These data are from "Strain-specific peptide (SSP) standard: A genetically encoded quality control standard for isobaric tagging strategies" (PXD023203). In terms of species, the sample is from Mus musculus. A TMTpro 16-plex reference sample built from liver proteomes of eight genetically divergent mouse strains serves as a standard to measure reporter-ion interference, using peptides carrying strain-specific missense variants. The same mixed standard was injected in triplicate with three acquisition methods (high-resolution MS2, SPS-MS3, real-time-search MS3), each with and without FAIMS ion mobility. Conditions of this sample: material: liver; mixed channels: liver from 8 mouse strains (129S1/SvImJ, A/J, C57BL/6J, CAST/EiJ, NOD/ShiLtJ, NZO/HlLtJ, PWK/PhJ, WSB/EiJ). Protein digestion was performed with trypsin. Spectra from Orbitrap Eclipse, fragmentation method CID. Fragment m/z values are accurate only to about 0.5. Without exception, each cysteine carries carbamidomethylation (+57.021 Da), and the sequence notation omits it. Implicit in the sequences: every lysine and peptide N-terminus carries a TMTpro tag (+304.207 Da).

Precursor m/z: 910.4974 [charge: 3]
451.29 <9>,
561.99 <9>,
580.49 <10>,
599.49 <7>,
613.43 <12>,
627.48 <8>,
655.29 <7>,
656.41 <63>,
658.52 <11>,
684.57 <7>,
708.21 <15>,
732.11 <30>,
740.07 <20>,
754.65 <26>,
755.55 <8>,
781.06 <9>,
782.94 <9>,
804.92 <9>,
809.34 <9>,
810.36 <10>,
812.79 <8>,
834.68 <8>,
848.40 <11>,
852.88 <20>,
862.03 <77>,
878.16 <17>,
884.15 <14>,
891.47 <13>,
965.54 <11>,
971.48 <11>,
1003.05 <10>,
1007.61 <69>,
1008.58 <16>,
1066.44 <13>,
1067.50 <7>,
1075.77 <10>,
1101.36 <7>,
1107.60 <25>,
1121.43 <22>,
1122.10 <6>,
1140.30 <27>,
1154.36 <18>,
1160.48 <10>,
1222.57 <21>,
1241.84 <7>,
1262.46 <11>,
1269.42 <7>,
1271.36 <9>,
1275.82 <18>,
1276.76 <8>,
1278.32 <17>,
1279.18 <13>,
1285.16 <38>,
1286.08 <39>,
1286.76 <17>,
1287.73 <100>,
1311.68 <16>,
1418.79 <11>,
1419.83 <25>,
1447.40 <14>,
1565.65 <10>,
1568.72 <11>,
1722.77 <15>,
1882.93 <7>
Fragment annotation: y1+ (451.29), y2+ (580.49), y3+ (708.21), y4+ (809.34), y6+ (1007.61), y7+ (1121.43), y8+ (1222.57), y10+ (1418.79), b5++ (599.49), b6+ (1311.68), b6++ (656.41), b8++ (754.65), b9++ (804.92), b10+ (1722.77), b10++ (862.03), b14++ (1075.77), b15++ (1140.30), b10-H2O++ (852.88), b14-H2O++ (1066.44), y6+ M+1 (1008.58)
Top candidate: TDEDKNPVTNPTTQEK [99%]
PTMs: only the fixed ones; Elemental formula: C98[13C]21H196N24[15N]6O41; Theoretical neutral mass: 2728.4701 Da; Precursor error: +0.1 ppm; Explained intensity: 41%; Bonds covered: 9 of 15; Source protein: Solute carrier organic anion transporter family member 1B2 (Slco1b2, Q9JJL3); Location: 296-311; Observed mass: 2728.470 Da; Residues the ladder does not order: T1-K5, P7-V8, P11-T12